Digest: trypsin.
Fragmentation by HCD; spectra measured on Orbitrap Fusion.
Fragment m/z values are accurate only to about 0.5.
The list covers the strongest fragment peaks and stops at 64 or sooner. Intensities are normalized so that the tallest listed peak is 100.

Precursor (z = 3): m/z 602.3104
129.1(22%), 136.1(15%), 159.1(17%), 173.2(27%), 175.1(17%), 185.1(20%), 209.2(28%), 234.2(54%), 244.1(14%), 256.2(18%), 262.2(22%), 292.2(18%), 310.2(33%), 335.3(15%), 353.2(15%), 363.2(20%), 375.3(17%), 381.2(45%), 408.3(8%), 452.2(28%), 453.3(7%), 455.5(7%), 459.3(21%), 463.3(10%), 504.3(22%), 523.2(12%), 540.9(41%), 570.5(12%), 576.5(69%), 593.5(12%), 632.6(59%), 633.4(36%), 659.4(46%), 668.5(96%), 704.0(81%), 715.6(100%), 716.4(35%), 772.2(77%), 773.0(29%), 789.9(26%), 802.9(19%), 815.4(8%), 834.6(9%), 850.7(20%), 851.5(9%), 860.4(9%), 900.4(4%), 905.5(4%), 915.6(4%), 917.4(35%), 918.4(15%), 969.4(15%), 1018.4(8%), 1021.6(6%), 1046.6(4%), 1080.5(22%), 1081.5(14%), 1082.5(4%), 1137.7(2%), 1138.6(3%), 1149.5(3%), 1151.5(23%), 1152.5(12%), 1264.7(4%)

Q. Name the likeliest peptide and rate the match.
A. EPTAAALAYGLDKGTGNR
Certainty: 99%
Could also be: none found

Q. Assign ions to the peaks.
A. y1 = 175.1, y5 = 504.3, y8 = 860.4, y9 = 917.4, y9^2+ = 459.3, y10 = 1080.5, y10^2+ = 540.9, y11 = 1151.5, y11^2+ = 576.5, y12 = 1264.7, y12^2+ = 632.6, y13^2+ = 668.5, y14^2+ = 704.0, y16^2+ = 789.9, y9-NH3 = 900.4, y13-H2O^2+ = 659.4, b2-H2O = 209.2, b3-H2O = 310.2, b4-H2O = 381.2, b5-H2O = 452.2, b6-H2O = 523.2, immonium Y = 136.1, b5-H2O M+1 = 453.3, y9 M+1 = 918.4, y10 M+1 = 1081.5, y11 M+1 = 1152.5

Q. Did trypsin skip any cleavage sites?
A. Yes, 1: after K13.

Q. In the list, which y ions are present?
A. y1, y5, y8, y9, y10, y11, y12, y13, y14 and y16.

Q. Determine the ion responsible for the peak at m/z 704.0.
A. The peak at m/z 704.0 is y14^2+: the last 14 residues (AALAYGLDKGTGNR), charge 2+.